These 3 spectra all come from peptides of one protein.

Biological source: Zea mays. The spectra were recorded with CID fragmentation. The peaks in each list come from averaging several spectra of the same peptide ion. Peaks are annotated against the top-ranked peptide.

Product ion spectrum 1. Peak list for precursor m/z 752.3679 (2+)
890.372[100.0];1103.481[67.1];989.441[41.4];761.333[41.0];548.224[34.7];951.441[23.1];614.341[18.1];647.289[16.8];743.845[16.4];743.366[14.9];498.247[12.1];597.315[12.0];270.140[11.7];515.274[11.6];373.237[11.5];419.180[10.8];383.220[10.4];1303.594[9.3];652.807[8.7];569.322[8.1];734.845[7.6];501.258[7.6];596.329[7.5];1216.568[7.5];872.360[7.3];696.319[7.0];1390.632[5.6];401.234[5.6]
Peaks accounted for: 270.140 b_3-H2O, 373.237 a_4, 383.220 b_4-H2O, 401.234 b_4, 419.180 y_3, 498.247 b_5-NH3, 515.274 b_5, 548.224 y_4, 596.329 b_6-H2O, 597.315 b_6-NH3, 614.341 b_6, 647.289 y_5, 743.845 p-NH3++, 761.333 y_6, 872.360 y_7-H2O, 890.372 y_7, 989.441 y_8, 1103.481 y_9, 1216.568 y_10, 1303.594 y_11, 1390.632 y_12
Best match: LSSINVENVEEN[+0.9840]R
Confidence: 99%
Other candidates: none in contention

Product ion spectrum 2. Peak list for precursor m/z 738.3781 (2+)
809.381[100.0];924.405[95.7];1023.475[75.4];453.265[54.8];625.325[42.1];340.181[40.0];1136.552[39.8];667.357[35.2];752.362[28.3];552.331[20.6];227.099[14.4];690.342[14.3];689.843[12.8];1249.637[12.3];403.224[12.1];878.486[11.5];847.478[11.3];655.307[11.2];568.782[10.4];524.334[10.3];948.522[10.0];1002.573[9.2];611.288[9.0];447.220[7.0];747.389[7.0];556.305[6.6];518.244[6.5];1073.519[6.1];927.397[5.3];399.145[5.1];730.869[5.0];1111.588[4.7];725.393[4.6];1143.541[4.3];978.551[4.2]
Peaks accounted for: 227.099 b_2, 340.181 b_3, 403.224 y_3, 453.265 b_4, 518.244 y_4, 524.334 a_5, 552.331 b_5, 568.782 y_10++, 625.325 y_11++, 655.307 y_5, 667.357 b_6, 689.843 y_12++, 690.342 y_12++ isotope, 752.362 y_6, 809.381 y_7, 924.405 y_8, 1023.475 y_9, 1073.519 b_10, 1136.552 y_10, 1249.637 y_11
Best match: PEILVDGPHDIDR
Confidence: 99%
Other candidates: none in contention

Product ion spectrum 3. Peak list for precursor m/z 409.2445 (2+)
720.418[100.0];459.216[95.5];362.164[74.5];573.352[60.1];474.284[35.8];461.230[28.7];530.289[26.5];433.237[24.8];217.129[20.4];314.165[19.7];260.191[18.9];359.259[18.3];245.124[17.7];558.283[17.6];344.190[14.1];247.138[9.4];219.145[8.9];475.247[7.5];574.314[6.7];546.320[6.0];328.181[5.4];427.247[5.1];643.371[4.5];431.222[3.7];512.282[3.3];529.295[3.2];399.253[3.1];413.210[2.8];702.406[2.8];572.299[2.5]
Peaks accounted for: 217.129 a_2, 219.145 int(FV-CO), 245.124 b_2, 247.138 int(FV), 260.191 y_2, 314.165 int(VDV), 328.181 int(DVL), 344.190 b_3, 359.259 y_3, 362.164 int(FVD), 427.247 int(VDVL), 431.222 a_4, 459.216 b_4, 461.230 int(FVDV), 474.284 y_4, 530.289 a_5, 558.283 b_5, 573.352 y_5, 702.406 y_6-H2O, 720.418 y_6
Best match: PFVDVLK
Confidence: 99%
Other candidates: none in contention

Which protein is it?
Fructose-bisphosphate aldolase, cytoplasmic isozyme (P08440).

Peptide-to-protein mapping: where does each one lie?
LSSINVENVEENR (40-52), PFVDVLK (88-94), PEILVDGPHDIDR (184-196).

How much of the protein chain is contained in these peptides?
The sequence coverage is 33 of 355 residues, equal to 9%.